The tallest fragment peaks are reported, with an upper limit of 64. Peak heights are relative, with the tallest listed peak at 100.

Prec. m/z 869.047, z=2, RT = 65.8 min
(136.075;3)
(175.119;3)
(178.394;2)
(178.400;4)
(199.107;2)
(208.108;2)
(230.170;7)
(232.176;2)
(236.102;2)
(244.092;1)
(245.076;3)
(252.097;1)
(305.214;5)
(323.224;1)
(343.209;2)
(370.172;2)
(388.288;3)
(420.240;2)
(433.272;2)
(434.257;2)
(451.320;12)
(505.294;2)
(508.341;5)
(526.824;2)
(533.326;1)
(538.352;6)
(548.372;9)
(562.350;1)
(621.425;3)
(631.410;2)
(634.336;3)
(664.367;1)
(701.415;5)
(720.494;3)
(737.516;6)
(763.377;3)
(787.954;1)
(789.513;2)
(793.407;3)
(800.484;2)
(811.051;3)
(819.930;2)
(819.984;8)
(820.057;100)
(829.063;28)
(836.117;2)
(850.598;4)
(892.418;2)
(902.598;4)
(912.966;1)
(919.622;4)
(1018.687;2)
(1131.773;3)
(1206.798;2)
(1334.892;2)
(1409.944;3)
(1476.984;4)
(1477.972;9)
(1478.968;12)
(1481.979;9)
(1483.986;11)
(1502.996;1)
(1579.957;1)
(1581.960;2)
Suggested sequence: [TMTpro]-K[TMTpro]LS[Phospho]VLGK[TMTpro]
Posterior probability: 70%
Not ruled out: [TMTpro]-K[TMTpro]IS[Phospho]VLGK[TMTpro] (prob. 25%)
Fragment ions (best match): 305.214 intact tag, 451.320 y1, 508.341 y2, 621.425 y3, 720.494 y4, 737.516 b1, 789.513 y5-98, 820.057 prec-98^2, 850.598 b2, 902.598 y6-98, 919.622 b3-98, 1018.687 b4-98, 1131.773 b5-98

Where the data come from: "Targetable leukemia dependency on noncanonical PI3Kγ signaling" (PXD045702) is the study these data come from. The sample under study is from Homo sapiens. Sample details: extract: phosphopeptide enrichment (Fe-NTA). Enzyme: trypsin. Precursors were fragmented using HCD; instrument: Orbitrap Fusion Lumos.